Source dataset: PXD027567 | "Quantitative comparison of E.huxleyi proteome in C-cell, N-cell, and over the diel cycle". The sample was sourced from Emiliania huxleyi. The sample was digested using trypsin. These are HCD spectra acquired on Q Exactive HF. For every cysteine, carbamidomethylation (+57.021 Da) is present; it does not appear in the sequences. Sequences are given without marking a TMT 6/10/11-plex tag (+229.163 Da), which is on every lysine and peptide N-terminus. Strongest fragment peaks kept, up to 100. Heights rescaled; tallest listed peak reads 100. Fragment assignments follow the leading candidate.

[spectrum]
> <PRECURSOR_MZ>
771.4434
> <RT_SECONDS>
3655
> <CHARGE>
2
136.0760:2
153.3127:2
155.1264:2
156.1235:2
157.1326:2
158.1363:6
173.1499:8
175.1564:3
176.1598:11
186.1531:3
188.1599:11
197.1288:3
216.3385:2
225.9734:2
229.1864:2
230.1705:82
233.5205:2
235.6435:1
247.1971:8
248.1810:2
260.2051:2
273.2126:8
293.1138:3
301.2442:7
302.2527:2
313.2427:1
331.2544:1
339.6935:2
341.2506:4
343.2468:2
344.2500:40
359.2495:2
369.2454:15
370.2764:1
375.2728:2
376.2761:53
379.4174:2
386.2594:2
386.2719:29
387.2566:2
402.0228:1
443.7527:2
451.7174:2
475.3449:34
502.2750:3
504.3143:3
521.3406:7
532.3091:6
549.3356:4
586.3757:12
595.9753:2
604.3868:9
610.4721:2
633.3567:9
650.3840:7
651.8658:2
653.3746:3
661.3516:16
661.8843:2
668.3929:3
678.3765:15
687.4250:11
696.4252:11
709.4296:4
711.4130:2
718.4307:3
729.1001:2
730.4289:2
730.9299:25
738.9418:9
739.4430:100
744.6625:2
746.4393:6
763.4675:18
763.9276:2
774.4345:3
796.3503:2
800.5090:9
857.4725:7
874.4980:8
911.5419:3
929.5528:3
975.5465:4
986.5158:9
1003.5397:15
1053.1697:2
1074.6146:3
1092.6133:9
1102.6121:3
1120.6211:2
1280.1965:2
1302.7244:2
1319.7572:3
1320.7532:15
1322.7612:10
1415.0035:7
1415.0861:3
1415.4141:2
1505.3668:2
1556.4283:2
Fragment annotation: y1+ = 376.2761; y2+ = 475.3449; y3+ = 604.3868; b1+ = 386.2719; b2+ = 549.3356; b3+ = 678.3765; y1-NH3+ = 359.2495; y3-H2O+ = 586.3757; y4-CH4SO+ = 687.4250; y5-CH4SO+ = 800.5090; y6-CH4SO+ = 929.5528; y6-H2O+ = 975.5465; y7-CH4SO+ = 1092.6133; b2-NH3+ = 532.3091; b3-NH3+ = 661.3516; b4-NH3+ = 774.4345; b5-CH4SO+ = 874.4980; b6-CH4SO+ = 1003.5397; b7-CH4SO+ = 1102.6121; a2+ = 521.3406; a3+ = 650.3840; p-CH4SO++ = 739.4430; imm(Y) = 136.0760; whole tag = 230.1705
Top candidate: RYEIM[Oxidation]EVK
Posterior probability: 98%
Other contenders: none in contention
Modifications: oxidation on M5
Calculated mass: 1540.8689 Da
Intensity explained: 55%
Cleavages seen: 6 of 7
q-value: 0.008
Residues whose order the peaks leave open: I4-M5